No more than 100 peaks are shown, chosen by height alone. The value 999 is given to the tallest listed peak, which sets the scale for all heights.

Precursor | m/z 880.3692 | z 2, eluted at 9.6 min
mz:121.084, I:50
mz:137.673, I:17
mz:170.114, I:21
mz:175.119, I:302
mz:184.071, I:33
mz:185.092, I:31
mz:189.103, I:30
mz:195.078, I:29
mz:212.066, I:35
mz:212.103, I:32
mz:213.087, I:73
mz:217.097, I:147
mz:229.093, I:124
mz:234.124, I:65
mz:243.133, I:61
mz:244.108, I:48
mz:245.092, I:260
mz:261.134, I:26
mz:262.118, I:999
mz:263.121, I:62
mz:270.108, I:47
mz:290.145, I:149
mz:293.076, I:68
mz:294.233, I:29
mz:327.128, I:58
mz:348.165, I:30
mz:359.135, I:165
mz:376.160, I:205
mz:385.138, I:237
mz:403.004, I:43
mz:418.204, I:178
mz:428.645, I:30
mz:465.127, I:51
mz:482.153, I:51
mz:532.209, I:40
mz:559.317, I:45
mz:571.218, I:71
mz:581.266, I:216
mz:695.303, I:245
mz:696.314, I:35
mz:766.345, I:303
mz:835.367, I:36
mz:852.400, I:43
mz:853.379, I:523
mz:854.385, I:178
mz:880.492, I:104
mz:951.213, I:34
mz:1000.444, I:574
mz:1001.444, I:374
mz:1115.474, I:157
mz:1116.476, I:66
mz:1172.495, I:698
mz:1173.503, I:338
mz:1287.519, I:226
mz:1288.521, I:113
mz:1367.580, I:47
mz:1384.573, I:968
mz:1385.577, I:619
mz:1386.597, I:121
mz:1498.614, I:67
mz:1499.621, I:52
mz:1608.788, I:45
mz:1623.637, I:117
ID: FNNPDGDFSANYQDR (very strong)
Modified residues: none | Chemical formula: C75H102N22O28 | Monoisotopic mass: 1758.7234 Da | Explained intensity: 85% | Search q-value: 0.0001 | Neutral mass: 1758.724 Da | Residues the ladder does not order: F1-N2
Matched peaks:
y1: 175.119
y2: 290.145
y3: 418.204
y4: 581.266
y5: 695.303
y6: 766.345
y7: 853.379
y8: 1000.444
y9: 1115.474
y10: 1172.495
y11: 1287.519
y12: 1384.573
y13: 1498.614
b2: 262.118
b3: 376.160
y7-H2O: 835.367
b2-H2O: 244.108
b2-NH3: 245.092
b3-NH3: 359.135
b5-NH3: 571.218
a2: 234.124
a3: 348.165
internal PD-CO: 185.092
internal NP: 212.103
internal PD: 213.087
internal NN: 229.093
internal PDG: 270.108
internal NPD: 327.128
b2 13C: 263.121
y7 13C: 854.385
y8 13C: 1001.444
y9 13C: 1116.476
y10 13C: 1173.503
y11 13C: 1288.521
y12 13C: 1385.577
y13 13C: 1499.621

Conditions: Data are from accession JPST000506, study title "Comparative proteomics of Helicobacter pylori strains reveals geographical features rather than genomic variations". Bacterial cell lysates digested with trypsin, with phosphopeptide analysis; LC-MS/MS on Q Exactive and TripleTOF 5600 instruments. Conditions of this sample: organism: Helicobacter pylori. Enzyme: trypsin.